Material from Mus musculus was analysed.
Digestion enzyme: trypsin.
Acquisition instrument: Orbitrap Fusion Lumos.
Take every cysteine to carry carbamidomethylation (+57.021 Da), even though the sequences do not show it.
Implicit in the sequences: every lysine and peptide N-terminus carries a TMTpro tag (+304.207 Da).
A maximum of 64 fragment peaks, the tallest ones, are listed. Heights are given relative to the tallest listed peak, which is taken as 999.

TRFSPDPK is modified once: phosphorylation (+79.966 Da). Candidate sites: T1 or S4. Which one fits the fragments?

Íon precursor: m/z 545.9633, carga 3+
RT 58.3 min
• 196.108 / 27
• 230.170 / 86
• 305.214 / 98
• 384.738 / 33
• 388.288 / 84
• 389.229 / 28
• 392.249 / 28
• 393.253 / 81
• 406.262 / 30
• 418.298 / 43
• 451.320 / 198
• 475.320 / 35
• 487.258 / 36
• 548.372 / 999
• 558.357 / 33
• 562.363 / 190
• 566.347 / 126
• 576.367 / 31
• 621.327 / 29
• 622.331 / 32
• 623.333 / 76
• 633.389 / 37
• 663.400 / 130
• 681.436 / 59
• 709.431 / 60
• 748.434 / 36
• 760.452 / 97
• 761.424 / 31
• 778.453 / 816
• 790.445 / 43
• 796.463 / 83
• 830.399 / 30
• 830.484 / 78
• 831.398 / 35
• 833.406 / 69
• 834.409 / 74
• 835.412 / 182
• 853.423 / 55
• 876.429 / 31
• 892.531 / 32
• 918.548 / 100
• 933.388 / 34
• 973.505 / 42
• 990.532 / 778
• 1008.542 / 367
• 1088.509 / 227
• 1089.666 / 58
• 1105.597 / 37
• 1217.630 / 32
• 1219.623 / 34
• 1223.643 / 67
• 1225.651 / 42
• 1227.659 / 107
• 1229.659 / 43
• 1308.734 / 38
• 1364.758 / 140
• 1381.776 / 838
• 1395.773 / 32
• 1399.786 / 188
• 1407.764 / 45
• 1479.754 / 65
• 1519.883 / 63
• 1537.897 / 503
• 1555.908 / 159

S4, not T1, is consistent with b1 at 406.262, b2 at 562.363 and b3 at 709.431. Localized to S4: TRFS[Phospho]PDPK.

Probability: 99%
Labelled peaks:
* 548.372 = y2
* 778.453 = b4-98
* 990.532 = b6-98
* 1088.509 = b6
* 451.320 = y1
* 562.363 = b2
* 663.400 = y3
* 305.214 = tag ion
* 760.452 = y4
* 709.431 = b3
* 681.436 = a3
* 876.429 = b4
* 406.262 = b1